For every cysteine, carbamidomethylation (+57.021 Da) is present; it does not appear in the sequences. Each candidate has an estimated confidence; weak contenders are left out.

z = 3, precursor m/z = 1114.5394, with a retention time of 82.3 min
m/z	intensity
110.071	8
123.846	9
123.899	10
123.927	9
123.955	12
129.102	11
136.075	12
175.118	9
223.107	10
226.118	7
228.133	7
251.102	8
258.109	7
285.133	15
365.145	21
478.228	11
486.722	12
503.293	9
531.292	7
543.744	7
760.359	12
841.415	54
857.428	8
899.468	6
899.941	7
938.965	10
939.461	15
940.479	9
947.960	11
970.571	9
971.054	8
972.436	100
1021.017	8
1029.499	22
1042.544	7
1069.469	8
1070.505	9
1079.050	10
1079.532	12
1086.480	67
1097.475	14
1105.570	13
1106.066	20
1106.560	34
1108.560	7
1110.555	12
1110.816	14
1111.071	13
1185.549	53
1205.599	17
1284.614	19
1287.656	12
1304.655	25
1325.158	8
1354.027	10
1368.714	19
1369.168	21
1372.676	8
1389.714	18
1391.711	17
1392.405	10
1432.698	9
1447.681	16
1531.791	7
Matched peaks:
ion	m/z
immonium Y	136.08
y1	175.12
a2	223.11
int. PAG	226.12
int. NL	228.13
b2	251.10
b3	365.15
b4	478.23
y8++	486.72
y4	531.29
y9++	543.74
y6	760.36
b17-H2O++	857.43
b18-H2O++	938.97
b18-NH3++	939.46
b18++	947.96
y8	972.44
b19++	1029.50
y9-NH3	1069.47
b20-NH3++	1070.51
y9	1086.48
y10	1185.55
b11	1205.60
y11	1284.61
b12	1304.66
y24++	1325.16
y26++	1432.70
y12	1447.68
Match: SYNLQSGDALRVPAGTTYYVVNPDNDENLR 0.90
Mods: none
Theoretical neutral mass: 3340.5960 Da
Precursor error: +0.1 ppm
Bonds covered: 14 of 29
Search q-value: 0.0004
Observed mass: 3340.596 Da
Termini: one end was not made by the enzyme

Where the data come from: Recorded for this sample: material: tempeh; extract: SDS lysate, S-Trap tryptic peptides. The enzyme used for digestion was trypsin. Mass spectrometer: Orbitrap Exploris 480. Fragmentation method: HCD.